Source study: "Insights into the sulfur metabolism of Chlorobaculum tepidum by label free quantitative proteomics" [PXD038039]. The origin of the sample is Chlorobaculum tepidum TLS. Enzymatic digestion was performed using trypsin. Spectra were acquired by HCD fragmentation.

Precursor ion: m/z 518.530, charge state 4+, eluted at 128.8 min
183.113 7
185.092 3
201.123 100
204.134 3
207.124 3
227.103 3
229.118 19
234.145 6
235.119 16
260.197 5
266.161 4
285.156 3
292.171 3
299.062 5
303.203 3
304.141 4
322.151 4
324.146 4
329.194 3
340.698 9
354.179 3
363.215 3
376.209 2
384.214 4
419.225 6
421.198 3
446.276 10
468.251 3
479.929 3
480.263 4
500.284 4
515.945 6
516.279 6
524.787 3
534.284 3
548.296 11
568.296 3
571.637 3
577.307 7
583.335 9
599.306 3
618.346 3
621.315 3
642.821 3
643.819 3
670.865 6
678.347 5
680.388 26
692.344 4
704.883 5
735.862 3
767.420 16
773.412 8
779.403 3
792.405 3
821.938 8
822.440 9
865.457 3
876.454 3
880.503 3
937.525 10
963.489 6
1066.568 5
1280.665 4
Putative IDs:
- DLISPHKDVEGLSPHWIK, firm, 99%
PTMs: none | Theoretical neutral mass: 2070.0898 Da | Intensity explained: 75% | From protein: Methylenetetrahydrofolate dehydrogenase (mtd, Q8KEH0) | Position in protein: 102-119 | Species: Chlorobaculum tepidum | Order taken from the database: D1-L2, D8-V9, I17-K18
Marked peaks: 185.09 internal SP; 201.12 a2; 207.12 internal PH-CO; 229.12 b2; 235.12 internal PH; 260.20 y2; 266.16 internal HK; 292.17 y4++; 304.14 internal SPH-H2O; 322.15 internal SPH; 324.15 internal HW; 340.70 y5++; 363.22 internal PHK; 384.21 y6++; 421.20 internal PHW; 446.28 y3; 515.95 y13+++; 516.28 y13+++ isotope; 524.79 y9-H2O++; 534.28 internal PHWI; 548.30 y14+++; 577.31 y15+++; 583.34 y4; 680.39 y5; 704.88 y12++; 767.42 y6; 773.41 y13++; 821.94 y14++; 822.44 y14++ isotope; 865.46 y15++; 880.50 y7; 937.53 y8; 1066.57 y9; 1280.67 y11